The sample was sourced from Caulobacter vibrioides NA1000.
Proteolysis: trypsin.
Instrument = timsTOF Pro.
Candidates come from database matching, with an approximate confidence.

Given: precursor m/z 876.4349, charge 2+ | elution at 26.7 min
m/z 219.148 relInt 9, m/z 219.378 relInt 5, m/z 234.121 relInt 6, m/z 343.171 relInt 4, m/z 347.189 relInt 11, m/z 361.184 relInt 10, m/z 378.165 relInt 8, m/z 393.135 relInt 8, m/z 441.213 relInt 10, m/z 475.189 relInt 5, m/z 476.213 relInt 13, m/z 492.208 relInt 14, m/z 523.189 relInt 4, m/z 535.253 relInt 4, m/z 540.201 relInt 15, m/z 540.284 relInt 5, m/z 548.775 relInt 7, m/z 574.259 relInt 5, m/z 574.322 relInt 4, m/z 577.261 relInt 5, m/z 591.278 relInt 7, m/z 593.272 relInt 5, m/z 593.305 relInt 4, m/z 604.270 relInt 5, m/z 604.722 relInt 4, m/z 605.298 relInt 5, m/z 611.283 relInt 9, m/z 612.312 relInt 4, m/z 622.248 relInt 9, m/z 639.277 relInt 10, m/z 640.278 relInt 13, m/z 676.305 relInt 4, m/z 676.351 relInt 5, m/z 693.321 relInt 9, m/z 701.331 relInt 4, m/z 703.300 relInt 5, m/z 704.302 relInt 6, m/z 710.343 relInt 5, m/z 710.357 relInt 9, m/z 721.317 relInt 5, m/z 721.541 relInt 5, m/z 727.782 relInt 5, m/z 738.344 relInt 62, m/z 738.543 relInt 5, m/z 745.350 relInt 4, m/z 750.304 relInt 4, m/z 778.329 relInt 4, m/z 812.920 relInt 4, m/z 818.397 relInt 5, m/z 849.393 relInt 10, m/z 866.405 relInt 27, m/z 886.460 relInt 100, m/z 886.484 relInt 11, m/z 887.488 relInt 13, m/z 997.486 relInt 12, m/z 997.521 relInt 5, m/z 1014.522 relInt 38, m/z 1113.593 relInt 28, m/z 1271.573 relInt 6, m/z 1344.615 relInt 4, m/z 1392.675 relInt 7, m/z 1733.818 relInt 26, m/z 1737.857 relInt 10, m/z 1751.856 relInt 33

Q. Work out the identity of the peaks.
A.
mz,ion
347.189,y3 +AEK
574.322,y5 +QV
886.460,y8 +PNT
1014.522,y9 +Q
1113.593,y10 +V
361.184,b3 +VFN
476.213,b4 +D
639.277,b5 +Y
738.344,b6 +V
866.405,b7 +Q
997.486,y9-NH3
343.171,b3-H2O
622.248,b5-NH3
721.317,b6-NH3
219.148,a2
611.283,a5
1751.856,precursor
378.165,internal DYV
492.208,internal NDYV

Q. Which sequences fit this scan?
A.
#1 VFNDYVQPNTQVAEK 0.99